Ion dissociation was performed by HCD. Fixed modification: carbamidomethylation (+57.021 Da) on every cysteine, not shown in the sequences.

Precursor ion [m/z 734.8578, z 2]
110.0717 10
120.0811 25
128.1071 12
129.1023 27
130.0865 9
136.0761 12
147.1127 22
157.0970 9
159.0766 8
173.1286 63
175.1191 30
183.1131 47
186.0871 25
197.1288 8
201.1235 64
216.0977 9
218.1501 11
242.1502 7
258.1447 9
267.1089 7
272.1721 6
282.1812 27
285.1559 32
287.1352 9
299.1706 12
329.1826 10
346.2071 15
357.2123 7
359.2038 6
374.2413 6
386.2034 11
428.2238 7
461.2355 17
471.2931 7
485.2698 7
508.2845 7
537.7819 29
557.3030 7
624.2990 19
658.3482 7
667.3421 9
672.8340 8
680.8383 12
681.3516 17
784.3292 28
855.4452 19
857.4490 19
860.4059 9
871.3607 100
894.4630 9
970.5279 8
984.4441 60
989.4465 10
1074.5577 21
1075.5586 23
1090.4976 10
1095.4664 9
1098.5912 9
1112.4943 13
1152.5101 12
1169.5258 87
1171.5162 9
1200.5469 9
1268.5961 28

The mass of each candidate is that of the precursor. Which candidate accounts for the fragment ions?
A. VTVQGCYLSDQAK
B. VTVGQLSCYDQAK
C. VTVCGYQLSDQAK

Option B. Ion types: b and y; matched: 9 for A, 14 for B and 7 for C.

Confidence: very strong, 99%
Identified fragments:
y1	147.1127
y2	218.1501
y3	346.2071
y4	461.2355
y5	624.2990
y6	784.3292
y7	871.3607
y8	984.4441
y9	1112.4943
y10	1169.5258
y11	1268.5961
b2	201.1235
b4	357.2123
b5	485.2698
y1-H2O	129.1023
y1-NH3	130.0865
y3-NH3	329.1826
b2-H2O	183.1131
b3-H2O	282.1812
a2	173.1286
internal-VG	157.0970
internal-GQ	186.0871
internal-QL	242.1502
internal-TVG	258.1447
internal-VGQ	285.1559
internal-GQL	299.1706
internal-TVGQ	386.2034
imm Y	136.0761